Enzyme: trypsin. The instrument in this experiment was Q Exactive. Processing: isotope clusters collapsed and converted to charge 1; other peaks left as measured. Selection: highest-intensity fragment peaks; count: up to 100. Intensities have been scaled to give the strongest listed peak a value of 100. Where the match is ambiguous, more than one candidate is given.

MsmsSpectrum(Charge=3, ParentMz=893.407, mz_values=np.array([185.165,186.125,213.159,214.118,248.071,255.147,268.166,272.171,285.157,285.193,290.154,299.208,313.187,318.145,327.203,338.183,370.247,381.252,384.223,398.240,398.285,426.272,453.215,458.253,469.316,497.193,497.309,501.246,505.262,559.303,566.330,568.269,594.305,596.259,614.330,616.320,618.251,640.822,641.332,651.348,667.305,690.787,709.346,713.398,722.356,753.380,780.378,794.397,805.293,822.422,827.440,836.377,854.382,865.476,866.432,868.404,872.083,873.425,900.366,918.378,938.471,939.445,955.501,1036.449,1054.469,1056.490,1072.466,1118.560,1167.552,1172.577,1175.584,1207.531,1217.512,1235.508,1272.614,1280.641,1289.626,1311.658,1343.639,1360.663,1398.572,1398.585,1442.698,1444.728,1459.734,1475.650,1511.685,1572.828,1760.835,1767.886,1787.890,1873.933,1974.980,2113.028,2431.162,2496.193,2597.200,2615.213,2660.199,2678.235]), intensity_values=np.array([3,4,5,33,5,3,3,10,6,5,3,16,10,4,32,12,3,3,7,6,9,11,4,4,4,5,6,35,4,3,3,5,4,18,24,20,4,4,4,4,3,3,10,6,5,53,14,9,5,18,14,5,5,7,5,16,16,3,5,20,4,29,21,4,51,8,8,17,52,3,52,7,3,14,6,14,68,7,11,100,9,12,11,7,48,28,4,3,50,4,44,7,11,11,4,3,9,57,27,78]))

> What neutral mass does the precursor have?
It comes to 2677.199 Da, via (m/z − 1.00728) × 3.

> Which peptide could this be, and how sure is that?
SC[Carbamidomethyl]M[Oxidation]ATHTLPGYYLLDADHGTWPR (very high)

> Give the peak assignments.
272.17 → y2
458.25 → y3
559.30 → y4
616.32 → y5
753.38 → y6
868.40 → y7
939.45 → y8
1054.47 → y9
1167.55 → y10
1280.64 → y11
640.82 → y11++
722.36 → y12++
1760.84 → y15
1873.93 → y16
1974.98 → y17
2431.16 → y21
248.07 → b2
805.29 → b7
918.38 → b8
1072.47 → b10
1235.51 → b11
618.25 → b11++
1398.59 → b12
1511.69 → b13
255.15 → y2-NH3
1036.45 → y9-H2O
854.38 → b8-CH4SO
900.37 → b8-H2O
1217.51 → b11-H2O
690.79 → b12-H2O++
1207.53 → a11
872.08 → p-CH4SO+++
268.17 → int LPG
318.15 → int PGY

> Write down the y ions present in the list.
y2, y3, y4, y5, y6, y7, y8, y9, y10, y11, y12, y15, y16, y17 and y21.